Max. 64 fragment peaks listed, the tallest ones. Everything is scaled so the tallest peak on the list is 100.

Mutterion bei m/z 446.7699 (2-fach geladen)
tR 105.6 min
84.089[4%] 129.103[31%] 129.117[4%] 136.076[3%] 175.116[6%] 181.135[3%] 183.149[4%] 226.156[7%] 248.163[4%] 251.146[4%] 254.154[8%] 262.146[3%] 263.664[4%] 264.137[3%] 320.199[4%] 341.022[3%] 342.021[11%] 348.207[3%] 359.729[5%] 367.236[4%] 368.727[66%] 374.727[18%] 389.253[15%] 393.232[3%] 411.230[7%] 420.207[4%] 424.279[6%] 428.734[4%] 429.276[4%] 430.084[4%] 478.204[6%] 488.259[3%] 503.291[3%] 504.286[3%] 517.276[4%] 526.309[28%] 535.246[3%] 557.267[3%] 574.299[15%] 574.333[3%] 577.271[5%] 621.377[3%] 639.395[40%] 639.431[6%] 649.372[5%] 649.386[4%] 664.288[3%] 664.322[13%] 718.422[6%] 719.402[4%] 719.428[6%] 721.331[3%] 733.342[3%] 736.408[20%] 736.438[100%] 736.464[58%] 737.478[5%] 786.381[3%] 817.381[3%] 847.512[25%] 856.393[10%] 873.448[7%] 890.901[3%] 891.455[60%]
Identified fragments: 129.103 is a(1)+ | 175.116 is y(1)+ | 226.156 is a(2)+ | 254.154 is b(2)+ | 320.199 is y(5)++ | 367.236 is b(3)+ | 368.727 is y(6)++ | 389.253 is y(3)+ | 504.286 is b(4)+ | 526.309 is y(4)+ | 621.377 is y(5)-H2O+ | 639.395 is y(5)+ | 718.422 is b(6)+ | 719.428 is y(6)-NH3+ | 736.438 is y(6)+
Peptide call: (+57.02)-VPLHTLR, 70% or other, 30%

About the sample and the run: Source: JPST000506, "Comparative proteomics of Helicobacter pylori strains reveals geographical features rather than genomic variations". Recorded for this sample: organism: Helicobacter pylori. Digestion of the proteins employed trypsin.